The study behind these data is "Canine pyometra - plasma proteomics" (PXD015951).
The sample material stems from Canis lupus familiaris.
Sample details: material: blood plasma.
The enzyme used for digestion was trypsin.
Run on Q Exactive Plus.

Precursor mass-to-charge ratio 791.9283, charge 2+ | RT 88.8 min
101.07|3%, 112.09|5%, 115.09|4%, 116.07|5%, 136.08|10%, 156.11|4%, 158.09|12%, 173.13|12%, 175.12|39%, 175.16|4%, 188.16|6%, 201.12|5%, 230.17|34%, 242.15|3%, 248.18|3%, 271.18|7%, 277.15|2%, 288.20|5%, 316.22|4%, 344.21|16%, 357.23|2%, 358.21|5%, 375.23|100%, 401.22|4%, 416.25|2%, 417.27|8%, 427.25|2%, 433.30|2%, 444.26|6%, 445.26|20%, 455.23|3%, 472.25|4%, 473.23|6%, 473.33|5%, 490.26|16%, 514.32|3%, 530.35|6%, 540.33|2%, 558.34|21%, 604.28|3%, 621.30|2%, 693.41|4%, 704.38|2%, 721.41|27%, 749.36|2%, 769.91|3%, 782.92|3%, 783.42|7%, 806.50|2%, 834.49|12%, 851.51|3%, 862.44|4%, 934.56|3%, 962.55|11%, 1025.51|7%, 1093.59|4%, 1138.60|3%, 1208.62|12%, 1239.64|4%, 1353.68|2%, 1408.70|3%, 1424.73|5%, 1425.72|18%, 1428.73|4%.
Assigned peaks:
175.12 y1 +R
288.20 y2 +L
375.23 y3 +S
490.26 y4 +N(+0.98)
621.30 y5 +M
749.36 y6 +Q
862.44 y7 +L
1025.51 y8 +Y
1138.60 y9 +L
1239.64 y10 +T
344.21 b1 +(+229.16)-N
445.26 b2 +T
558.34 b3 +L
721.41 b4 +Y
834.49 b5 +L
962.55 b6 +Q
1093.59 b7 +M
1208.62 b8 +N(+0.98)
158.09 y1-NH3
271.18 y2-NH3
357.23 y3-H2O
358.21 y3-NH3
472.25 y4-H2O
473.23 y4-NH3
604.28 y5-NH3
427.25 b2-H2O
540.33 b3-H2O
704.38 b4-NH3
316.22 a1
417.27 a2
530.35 a3
693.41 a4
806.50 a5
934.56 a6
782.92 p-H2O^2
783.42 p-NH3^2
173.13 internal-SL-CO
201.12 internal-SL
242.15 internal-LQ
277.15 internal-LY
101.07 Imm-Q
112.09 Imm-R-NH3
136.08 Imm-Y
230.17 cleaved tag
Assignment: (+229.16)-NTLYLQMN(+0.98)SLR
P(correct): 99%
PTMs: a TMT 6/10/11-plex tag on the N-terminus and deamidation on N8; Chemical formula: C66[13C]4H116N17[15N]O21S; Monoisotopic mass: 1581.8388 Da; Precursor mass error: +2.1 ppm; Bond coverage: 10 of 10; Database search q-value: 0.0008; Measured neutral mass: 1581.842 Da